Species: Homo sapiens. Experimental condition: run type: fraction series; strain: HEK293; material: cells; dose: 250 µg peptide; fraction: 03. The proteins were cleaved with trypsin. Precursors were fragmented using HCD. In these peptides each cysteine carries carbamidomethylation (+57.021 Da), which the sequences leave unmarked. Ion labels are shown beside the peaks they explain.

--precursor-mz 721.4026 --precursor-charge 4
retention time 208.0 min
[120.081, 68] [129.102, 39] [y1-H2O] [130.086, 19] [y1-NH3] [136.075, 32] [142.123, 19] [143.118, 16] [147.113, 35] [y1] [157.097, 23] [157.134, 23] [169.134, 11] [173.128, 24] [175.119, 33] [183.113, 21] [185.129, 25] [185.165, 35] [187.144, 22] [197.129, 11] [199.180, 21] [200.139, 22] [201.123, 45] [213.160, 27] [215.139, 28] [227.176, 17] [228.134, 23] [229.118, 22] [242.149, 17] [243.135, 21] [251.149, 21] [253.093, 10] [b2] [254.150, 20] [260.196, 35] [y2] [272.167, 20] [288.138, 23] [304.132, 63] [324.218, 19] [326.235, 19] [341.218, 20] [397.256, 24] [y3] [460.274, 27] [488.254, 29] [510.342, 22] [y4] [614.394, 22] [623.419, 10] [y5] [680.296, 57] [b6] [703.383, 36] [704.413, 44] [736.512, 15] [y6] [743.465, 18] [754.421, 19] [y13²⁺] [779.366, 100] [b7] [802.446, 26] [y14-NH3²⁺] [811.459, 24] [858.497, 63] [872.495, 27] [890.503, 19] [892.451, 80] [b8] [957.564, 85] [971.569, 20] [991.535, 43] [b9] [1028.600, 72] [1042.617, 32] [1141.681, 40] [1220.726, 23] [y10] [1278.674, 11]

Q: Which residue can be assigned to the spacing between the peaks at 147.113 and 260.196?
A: Here the gap is 113.083, a match for leucine or isoleucine (L/I) with its residue mass of 113.084.

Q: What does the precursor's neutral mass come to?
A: The neutral mass is 2881.581 Da, from (m/z − 1.00728) × 4.

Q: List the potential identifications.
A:
1) DHLGQEVIVLSALTGENLEQLLLHLK (0.99)

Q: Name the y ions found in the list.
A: y1, y2, y3, y4, y5, y6, y10 and y13.

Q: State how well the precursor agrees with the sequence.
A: The mass error is -3.5 ppm, as the calculated m/z is 721.4051.